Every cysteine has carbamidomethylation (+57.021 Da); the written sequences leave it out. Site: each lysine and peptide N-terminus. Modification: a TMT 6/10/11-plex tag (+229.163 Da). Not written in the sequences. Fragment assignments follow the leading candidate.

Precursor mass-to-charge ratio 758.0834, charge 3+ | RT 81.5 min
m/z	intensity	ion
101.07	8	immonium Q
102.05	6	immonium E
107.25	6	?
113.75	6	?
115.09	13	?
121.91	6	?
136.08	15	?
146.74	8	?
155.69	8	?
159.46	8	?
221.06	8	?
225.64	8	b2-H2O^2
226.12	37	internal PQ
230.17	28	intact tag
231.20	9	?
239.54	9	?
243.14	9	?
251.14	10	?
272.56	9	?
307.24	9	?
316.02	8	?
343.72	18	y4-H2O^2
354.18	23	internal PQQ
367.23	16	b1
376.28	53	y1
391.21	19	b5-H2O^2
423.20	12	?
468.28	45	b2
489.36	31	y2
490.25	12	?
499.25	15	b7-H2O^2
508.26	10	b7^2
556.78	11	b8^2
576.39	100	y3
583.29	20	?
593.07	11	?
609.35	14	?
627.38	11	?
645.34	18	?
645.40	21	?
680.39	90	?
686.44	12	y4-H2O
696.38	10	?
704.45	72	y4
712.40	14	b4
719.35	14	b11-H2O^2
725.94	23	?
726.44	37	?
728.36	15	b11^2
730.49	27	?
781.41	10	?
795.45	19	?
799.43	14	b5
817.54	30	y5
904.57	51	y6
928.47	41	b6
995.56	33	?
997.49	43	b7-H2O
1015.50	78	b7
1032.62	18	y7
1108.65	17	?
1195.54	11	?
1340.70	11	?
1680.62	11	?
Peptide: HTPFSESPQQSLQSLK 99%
Chemical formula: C95[13C]8H164N24[15N]2O31
Calculated mass: 2271.2265 Da
Share of listed intensity explained: 60%
Bonds covered: 14 of 15
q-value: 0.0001
Taxon: Felis catus
Measured neutral mass: 2271.228 Da
Order not fixed by the main ion series: P3-F4

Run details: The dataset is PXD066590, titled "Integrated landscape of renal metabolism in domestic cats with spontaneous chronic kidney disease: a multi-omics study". Species: Felis catus. Proteins were subjected to digestion with trypsin. The instrument used was Orbitrap Fusion Lumos.